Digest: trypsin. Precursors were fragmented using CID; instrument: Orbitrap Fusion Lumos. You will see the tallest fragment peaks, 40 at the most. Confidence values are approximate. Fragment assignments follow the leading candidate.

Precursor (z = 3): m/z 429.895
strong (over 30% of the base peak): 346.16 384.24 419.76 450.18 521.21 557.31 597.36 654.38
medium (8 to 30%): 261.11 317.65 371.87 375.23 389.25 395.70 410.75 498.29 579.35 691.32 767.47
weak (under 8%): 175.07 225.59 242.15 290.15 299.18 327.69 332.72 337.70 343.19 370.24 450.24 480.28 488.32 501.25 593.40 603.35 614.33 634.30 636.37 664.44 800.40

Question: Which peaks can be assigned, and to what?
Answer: [(290.15, "y2"), (450.18, "y3"), (225.59, "y3^2+"), (521.21, "y4"), (261.11, "y4^2+"), (634.30, "y5"), (317.65, "y5^2+"), (691.32, "y6"), (346.16, "y6^2+"), (395.70, "y7^2+"), (557.31, "y10^2+"), (371.87, "y10^3+"), (175.07, "b2"), (498.29, "b5"), (597.36, "b6"), (654.38, "b7"), (767.47, "b8"), (480.28, "b5-18"), (579.35, "b6-18"), (636.37, "b7-18"), (242.15, "internal GIA"), (593.40, "internal PLLVGI")]

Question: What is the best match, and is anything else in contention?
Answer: SSPLLVGIAC[Carbamidomethyl]DR
Match probability: 0.99